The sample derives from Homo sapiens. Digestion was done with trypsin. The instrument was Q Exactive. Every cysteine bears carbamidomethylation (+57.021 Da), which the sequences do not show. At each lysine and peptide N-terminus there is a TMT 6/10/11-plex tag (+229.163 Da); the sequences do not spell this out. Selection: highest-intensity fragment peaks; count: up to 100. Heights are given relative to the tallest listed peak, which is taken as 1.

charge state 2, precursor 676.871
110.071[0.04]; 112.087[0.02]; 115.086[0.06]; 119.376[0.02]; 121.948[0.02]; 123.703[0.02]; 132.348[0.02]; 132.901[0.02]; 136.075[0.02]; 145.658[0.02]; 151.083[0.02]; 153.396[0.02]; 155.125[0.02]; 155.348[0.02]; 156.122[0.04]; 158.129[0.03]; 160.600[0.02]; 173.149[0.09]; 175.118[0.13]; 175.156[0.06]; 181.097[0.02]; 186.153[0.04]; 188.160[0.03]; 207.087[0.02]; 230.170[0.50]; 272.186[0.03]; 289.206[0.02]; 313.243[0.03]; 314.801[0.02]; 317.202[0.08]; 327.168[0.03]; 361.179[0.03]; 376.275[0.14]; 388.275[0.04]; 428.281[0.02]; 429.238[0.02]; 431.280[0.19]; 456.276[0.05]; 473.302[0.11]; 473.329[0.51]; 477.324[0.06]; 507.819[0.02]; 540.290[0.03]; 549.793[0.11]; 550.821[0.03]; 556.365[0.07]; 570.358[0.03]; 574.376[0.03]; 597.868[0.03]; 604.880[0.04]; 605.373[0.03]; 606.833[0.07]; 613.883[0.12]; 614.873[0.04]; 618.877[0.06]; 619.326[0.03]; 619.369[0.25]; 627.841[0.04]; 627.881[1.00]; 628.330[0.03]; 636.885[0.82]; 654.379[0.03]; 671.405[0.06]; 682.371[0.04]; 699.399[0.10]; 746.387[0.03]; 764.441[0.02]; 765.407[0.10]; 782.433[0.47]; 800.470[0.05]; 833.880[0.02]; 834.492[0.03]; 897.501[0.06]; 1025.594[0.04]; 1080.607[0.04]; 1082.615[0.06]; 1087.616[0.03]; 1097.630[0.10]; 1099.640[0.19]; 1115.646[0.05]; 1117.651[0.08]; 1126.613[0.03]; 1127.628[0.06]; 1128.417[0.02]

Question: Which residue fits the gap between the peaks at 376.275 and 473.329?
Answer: The step is 97.054; proline (P) has residue mass 97.053 and matches it.

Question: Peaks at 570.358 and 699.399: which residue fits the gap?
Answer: The gap is 129.041, which matches glutamate (E), residue mass 129.043.

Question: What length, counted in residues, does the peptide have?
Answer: It has 7 residues.

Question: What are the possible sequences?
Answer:
1) SRPET[Phospho]PK, high, 99%

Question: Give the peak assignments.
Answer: {"112.087": "immonium R-NH3", "230.170": "intact tag", "289.206": "a1", "317.202": "b1", "376.275": "y1", "456.276": "b2-NH3", "473.302": "b2", "473.329": "y2", "556.365": "y3-H3PO4", "570.358": "b3", "627.881": "p-H3PO4(2+)", "671.405": "a4", "682.371": "b4-NH3", "699.399": "b4", "782.433": "b5-H3PO4"}